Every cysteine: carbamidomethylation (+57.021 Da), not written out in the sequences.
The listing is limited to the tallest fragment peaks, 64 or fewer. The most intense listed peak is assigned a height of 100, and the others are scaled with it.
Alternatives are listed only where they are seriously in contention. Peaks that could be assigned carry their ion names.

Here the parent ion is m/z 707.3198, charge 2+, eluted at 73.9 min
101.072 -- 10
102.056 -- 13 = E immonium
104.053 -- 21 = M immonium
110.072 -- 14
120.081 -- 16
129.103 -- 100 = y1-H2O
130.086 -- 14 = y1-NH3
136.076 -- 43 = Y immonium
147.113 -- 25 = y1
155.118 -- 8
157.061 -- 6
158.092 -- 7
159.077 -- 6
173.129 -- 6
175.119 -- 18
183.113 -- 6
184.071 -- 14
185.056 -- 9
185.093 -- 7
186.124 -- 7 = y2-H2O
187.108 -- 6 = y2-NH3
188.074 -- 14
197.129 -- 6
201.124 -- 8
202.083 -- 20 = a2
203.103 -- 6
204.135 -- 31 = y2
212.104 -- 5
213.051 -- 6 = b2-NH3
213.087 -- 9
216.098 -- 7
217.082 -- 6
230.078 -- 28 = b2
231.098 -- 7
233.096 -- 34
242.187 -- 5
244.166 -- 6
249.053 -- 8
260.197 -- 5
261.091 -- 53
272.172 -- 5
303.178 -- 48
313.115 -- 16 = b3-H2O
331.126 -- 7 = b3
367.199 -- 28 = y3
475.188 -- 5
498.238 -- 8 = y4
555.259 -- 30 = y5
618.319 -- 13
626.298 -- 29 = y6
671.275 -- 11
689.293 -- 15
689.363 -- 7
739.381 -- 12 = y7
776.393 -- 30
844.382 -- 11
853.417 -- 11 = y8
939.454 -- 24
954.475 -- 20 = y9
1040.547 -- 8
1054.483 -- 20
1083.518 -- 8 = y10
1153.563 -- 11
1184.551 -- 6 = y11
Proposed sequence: NDTETNLAGMYGK, 0.99
Calculated mass: 1412.6242 Da
Explained intensity: 49%
Species: Homo sapiens

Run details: The sample material stems from Homo sapiens. Recorded for this sample: material: colon mucosa biopsy (sigmoid); clinical group: ulcerative colitis (non-inflamed tissue); method: nanoLC C18, Q Exactive Plus, positive DDA, label-free. Ion dissociation was performed by HCD.